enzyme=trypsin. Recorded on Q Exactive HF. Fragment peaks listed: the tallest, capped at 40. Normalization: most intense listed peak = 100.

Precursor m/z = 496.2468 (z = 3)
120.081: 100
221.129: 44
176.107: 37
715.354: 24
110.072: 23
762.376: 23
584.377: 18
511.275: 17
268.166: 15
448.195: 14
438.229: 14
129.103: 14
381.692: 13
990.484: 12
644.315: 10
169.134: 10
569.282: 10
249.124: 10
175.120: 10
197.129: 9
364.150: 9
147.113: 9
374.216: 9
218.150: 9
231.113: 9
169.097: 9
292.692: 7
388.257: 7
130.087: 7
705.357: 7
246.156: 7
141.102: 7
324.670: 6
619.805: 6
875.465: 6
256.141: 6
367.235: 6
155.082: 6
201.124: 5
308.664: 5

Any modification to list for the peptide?
No, none.

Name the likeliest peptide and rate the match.
FTTFDLGGHHQAR, probability 99%

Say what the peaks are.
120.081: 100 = imm F
221.129: 44 = a2
176.107: 37 = none
715.354: 24 = none
110.072: 23 = imm H
762.376: 23 = y7
584.377: 18 = none
511.275: 17 = y4
268.166: 15 = none
448.195: 14 = none
438.229: 14 = y8^2+
129.103: 14 = none
381.692: 13 = y7^2+
990.484: 12 = y9
644.315: 10 = none
169.134: 10 = none
569.282: 10 = y10^2+
249.124: 10 = b2
175.120: 10 = y1
197.129: 9 = none
364.150: 9 = int(TFD)
147.113: 9 = none
374.216: 9 = y3
218.150: 9 = none
231.113: 9 = b2-18
169.097: 9 = none
292.692: 7 = none
388.257: 7 = none
130.087: 7 = none
705.357: 7 = y6
246.156: 7 = y2
141.102: 7 = none
324.670: 6 = y5^2+
619.805: 6 = y11^2+
875.465: 6 = y8
256.141: 6 = y4^2+
367.235: 6 = none
155.082: 6 = none
201.124: 5 = none
308.664: 5 = none

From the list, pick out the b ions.
b2.

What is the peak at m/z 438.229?
The signal at m/z 438.229 is annotated y8^2+: the last 8 residues (LGGHHQAR), charge 2+.